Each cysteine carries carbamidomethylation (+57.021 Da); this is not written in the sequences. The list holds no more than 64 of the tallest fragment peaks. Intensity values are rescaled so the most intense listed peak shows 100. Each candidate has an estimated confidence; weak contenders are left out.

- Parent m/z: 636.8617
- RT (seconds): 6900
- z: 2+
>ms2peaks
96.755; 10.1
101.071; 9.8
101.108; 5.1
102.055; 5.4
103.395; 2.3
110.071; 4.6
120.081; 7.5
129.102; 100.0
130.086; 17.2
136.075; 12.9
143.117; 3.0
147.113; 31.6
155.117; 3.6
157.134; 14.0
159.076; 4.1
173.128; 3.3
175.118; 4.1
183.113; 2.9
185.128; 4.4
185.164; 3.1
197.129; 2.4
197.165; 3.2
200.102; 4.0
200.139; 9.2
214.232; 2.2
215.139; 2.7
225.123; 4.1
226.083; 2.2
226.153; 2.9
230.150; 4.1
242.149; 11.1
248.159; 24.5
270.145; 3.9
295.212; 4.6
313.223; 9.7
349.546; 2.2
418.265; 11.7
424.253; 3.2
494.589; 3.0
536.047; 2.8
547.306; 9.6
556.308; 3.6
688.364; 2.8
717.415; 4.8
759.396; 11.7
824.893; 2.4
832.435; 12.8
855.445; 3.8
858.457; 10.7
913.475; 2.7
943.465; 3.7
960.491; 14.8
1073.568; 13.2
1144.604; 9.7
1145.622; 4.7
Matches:
* KALQDAVEGLTK: 0.99
Calculated monoisotopic mass: 1271.7085 Da | Precursor error: +0.3 ppm | Protein: Uncharacterized protein (TRIADDRAFT_60725, B3S975) | Protein positions: 62-73 | Observed mass: 1271.709 Da | Stretches of unproven order: A6-V7, G9-L10
Annotation: Imm-Q at 101.071, a1+ at 101.108, Imm-E at 102.055, y1-H2O+ at 129.102, y1-NH3+ at 130.086, y1+ at 147.113, AL-CO internal at 157.134, b2-NH3+ at 183.113, AL internal at 185.128, LT-H2O internal at 197.129, b2+ at 200.139, LT internal at 215.139, y2-H2O+ at 230.150, LQ internal at 242.149, y2+ at 248.159, b3-H2O+ at 295.212, b3+ at 313.223, y4+ at 418.265, b4-NH3+ at 424.253, y5+ at 547.306, b5+ at 556.308, y7+ at 717.415, y8+ at 832.435, b8+ at 855.445, y9-NH3+ at 943.465, y9+ at 960.491, y10+ at 1073.568, y11+ at 1144.604

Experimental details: Sample from Trichoplax sp. H2. Sample details: material: whole animals. The protease used was trypsin. The mass spectrometer used was Q Exactive, with HCD as the fragmentation method.